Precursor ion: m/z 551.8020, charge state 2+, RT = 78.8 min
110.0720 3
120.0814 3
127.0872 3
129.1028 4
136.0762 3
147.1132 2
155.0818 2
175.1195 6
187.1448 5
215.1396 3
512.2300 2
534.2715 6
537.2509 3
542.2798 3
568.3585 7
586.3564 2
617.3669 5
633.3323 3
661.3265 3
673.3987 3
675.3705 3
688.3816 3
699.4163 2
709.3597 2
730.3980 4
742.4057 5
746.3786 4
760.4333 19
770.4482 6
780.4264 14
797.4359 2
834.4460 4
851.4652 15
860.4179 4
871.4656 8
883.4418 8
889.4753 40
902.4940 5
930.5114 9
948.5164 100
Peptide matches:
* GPPAYSLEIR [0.99]
Share of listed intensity explained: 48%
Bonds covered: 5 of 9
From protein: Inorganic phosphate transporter PT2 (PT2, A0A125YY03)
Location: 91-100
Protein's organism: Toxoplasma gondii
Precursor neutral mass: 1101.589 Da
Order not shown by the fragments: G1-P2, S6-I9
Peak annotations: y1 (175.12) | y5 (617.37) | y6 (780.43) | y7 (851.47) | y8 (948.52) | b2 (155.08) | y8-H2O (930.51) | a2 (127.09) | imm(Y) (136.08)

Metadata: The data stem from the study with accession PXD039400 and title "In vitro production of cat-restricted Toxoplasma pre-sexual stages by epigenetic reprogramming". Species listed for the study: Homo sapiens and Toxoplasma gondii RH. Recorded for this sample: strain: RH AP2XII-1 mAID / AP2XI-2 mAID; material: infected human foreskin fibroblast cells; genotype: AP2XII-1 and AP2XI-2 conditional double knockdown (auxin-inducible degron); treatment: indole-3-acetic acid (AP2 depletion); time: 48 h; medium: DMEM with 10% fetal bovine serum. Protease for the digest: trypsin. Data were collected on Q Exactive HF.